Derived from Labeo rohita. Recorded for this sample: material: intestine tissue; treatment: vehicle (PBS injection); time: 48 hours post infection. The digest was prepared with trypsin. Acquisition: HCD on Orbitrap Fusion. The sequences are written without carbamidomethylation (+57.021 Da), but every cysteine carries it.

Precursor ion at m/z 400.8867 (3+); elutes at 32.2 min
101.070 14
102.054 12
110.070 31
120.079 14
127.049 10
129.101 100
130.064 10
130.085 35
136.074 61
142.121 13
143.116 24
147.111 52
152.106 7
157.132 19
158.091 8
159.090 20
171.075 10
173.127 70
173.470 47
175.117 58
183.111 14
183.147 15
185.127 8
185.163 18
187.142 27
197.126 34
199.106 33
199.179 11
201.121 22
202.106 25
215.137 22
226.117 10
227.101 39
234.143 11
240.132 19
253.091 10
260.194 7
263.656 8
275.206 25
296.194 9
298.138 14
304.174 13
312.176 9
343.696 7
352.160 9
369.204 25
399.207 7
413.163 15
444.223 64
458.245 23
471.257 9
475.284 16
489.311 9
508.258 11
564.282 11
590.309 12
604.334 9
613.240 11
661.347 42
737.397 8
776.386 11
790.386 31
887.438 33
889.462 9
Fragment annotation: 147.111 = y1 +K; 275.206 = y2 +K; 475.284 = y4 +AE; 590.309 = y5 +D; 661.347 = y6 +A; 790.386 = y7 +E; 887.438 = y8 +P; 444.223 = y8++; 215.137 = b2 +LT; 129.101 = y1-H2O; 130.085 = y1-NH3; 197.126 = b2-H2O; 296.194 = b3-H2O; 187.142 = a2; 298.138 = internal PEA; 413.163 = internal PEAD; 613.240 = internal PEADAE; 102.054 = immonium E
Best match: LTVPEADAEKK
Est. probability: 99%
Formula: C52H89N13O19 | Intensity explained: 40% | Bond coverage: 8 of 10